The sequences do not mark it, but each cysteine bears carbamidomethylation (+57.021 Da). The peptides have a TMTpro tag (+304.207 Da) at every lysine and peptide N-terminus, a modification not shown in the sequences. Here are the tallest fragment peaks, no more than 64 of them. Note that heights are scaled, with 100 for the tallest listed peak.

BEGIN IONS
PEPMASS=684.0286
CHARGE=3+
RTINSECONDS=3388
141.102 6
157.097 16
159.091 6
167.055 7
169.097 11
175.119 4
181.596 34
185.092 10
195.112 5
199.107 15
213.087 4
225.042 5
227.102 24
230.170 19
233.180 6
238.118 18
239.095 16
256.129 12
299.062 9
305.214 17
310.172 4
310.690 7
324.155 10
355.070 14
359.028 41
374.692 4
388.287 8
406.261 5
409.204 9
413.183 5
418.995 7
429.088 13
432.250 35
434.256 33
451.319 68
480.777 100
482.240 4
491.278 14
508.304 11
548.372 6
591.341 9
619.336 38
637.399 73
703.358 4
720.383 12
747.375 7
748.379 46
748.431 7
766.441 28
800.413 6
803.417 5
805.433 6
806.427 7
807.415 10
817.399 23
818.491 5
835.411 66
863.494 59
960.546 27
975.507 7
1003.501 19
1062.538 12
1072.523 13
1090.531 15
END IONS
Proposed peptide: EGQESPASPPEWK
Confidence in the match: 99%
Elemental formula: C79[13C]14H142N18[15N]4O29
Precursor mass error: -1.2 ppm
Matched intensity: 77%
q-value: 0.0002
Species: Mus musculus
Observed mass: 2049.064 Da
Order not shown by the fragments: P6-A7
Fragment annotation:
* 141.102 = int PA-CO
* 157.097 = int SP-CO
* 159.091 = W immonium
* 169.097 = int PA
* 185.092 = int SP
* 195.112 = int PP
* 199.107 = int PE-CO
* 227.102 = int PE
* 238.118 = int SPA-H2O
* 256.129 = int SPA
* 305.214 = whole tag
* 310.690 = y2-NH3++
* 324.155 = int PPE
* 406.261 = a1
* 413.183 = int PEW
* 432.250 = y4++
* 434.256 = b1
* 451.319 = y1
* 480.777 = y5++
* 491.278 = b2
* 591.341 = a3
* 619.336 = b3
* 637.399 = y2
* 720.383 = a4
* 748.379 = b4
* 748.431 = y3-H2O
* 766.441 = y3
* 807.415 = a5
* 817.399 = b5-H2O
* 835.411 = b5
* 863.494 = y4
* 960.546 = y5
* 975.507 = a7
* 1003.501 = b7
* 1062.538 = a8
* 1072.523 = b8-H2O
* 1090.531 = b8

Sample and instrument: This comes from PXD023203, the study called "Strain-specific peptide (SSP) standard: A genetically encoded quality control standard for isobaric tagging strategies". The biological source of the sample is Mus musculus. Digestion of the proteins employed trypsin. Spectra were recorded on Orbitrap Eclipse using HCD fragmentation.